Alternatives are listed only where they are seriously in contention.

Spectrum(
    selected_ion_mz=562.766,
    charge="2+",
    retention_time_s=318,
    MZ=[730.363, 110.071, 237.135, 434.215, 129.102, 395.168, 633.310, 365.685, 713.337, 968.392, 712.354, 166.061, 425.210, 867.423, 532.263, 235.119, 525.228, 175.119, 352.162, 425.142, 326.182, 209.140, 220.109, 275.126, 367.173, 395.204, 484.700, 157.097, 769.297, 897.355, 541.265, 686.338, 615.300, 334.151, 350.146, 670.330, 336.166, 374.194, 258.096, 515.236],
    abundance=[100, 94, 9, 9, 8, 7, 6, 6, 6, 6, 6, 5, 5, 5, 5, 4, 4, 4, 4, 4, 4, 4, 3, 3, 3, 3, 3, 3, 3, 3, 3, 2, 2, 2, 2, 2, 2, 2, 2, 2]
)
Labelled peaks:
y1 +R: 175.119
y3 +YG: 395.204
y4 +H: 532.263
y5 +T: 633.310
y6 +P: 730.363
y6(2+): 365.685
y7 +H: 867.423
y7(2+): 434.215
b3 +(carb)-DVH: 395.168
y4-NH3: 515.236
y5-H2O: 615.300
y6-H2O: 712.354
y6-NH3: 713.337
y7-H2O(2+): 425.210
a3: 367.173
internal-VH-CO: 209.140
internal-HP: 235.119
internal-VH: 237.135
internal-HPT: 336.166
imm H: 110.071
Likeliest peptide: (carb)-DVHPTHYGR
Est. probability: 85%
Competing matches: something else 15%
Modified residues: carbamylation on the N-terminus; Calculated mass: 1123.5159 Da; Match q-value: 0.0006; Observed mass: 1123.517 Da; Order taken from the database: D1-V2, Y7-G8

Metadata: Protein cleavage by trypsin. Ions fragmented via HCD.